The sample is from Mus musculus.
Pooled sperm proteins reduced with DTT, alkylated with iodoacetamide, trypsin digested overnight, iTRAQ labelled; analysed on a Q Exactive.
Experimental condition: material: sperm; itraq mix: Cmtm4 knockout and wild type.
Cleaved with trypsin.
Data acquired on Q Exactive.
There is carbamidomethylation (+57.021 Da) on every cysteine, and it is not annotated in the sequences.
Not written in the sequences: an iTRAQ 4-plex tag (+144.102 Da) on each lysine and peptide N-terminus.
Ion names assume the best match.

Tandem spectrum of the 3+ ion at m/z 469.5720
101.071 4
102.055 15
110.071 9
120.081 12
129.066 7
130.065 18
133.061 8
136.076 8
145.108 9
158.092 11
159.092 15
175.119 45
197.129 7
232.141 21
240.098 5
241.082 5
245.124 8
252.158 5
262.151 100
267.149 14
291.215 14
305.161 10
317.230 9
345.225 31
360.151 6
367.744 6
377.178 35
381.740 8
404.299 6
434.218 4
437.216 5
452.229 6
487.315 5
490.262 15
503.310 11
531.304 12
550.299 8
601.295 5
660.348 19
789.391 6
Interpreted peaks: 175.119 (y1 +R), 262.151 (y2 +S), 377.178 (y3 +N(+0.98)), 490.262 (y4 +I), 232.141 (b1 +S), 345.225 (b2 +I), 531.304 (b3 +W), 660.348 (b4 +E), 789.391 (b5 +E), 158.092 (y1-17), 245.124 (y2-17), 360.151 (y3-17), 601.295 (y5-17), 317.230 (a2), 503.310 (a3), 101.071 (imm Q), 102.055 (imm E), 159.092 (imm W), 145.108 (cleaved tag)
Interpretation: SIWEEQIN(+0.98)SR (0.99)
Modifications: deamidation on N8; Formula: C58[13C]3H95N16[15N]O21; Monoisotopic mass: 1405.6959 Da; Precursor mass error: -1.3 ppm; Cleavages seen: 9 of 9; Protein: DnaJ homolog subfamily C member 10 (Dnajc10, Q9DC23); Residues: 757-766; Stretches of unproven order: none